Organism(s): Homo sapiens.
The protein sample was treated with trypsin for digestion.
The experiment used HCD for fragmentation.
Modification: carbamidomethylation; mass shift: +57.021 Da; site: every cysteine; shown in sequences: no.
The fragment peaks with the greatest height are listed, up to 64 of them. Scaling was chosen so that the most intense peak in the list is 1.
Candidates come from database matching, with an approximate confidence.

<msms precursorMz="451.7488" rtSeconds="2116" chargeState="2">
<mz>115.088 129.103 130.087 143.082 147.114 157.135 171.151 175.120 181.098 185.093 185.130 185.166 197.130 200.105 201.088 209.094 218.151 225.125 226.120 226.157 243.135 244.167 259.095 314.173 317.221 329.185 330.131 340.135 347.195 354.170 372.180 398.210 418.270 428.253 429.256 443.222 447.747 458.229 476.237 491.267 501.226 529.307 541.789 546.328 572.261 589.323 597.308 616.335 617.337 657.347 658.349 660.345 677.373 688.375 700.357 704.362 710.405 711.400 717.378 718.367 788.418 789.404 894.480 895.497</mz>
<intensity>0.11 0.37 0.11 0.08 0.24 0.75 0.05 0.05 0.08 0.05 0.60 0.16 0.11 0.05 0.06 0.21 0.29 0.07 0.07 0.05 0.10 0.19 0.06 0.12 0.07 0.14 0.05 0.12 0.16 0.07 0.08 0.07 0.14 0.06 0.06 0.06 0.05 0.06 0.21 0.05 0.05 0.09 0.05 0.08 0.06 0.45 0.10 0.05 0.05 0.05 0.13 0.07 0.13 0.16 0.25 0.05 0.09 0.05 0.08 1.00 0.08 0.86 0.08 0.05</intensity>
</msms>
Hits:
- LAQ(deam)LEEAK, firm
Mods: deamidation on Q3
Intensity explained: 63%
From protein: ATP synthase peripheral stalk subunit b, mitochondrial (ATP5PB, P24539)
Species: Homo sapiens
Observed mass: 901.483 Da
Stretches of unproven order: none
Explained peaks:
718.367 y6
789.404 y7
157.135 a2
185.130 b2
589.323 y5
129.103 y1-H2O
218.151 y2
700.357 y6-H2O
147.114 y1
476.237 y4
347.195 y3
329.185 y3-H2O
314.173 b3
130.087 y1-NH3
243.135 internal Q(deam)L
372.180 internal Q(deam)LE
354.170 internal Q(deam)LE-H2O
201.088 internal AQ(deam)
458.229 y4-H2O
259.095 internal EE
501.226 internal Q(deam)LEE
330.131 internal EEA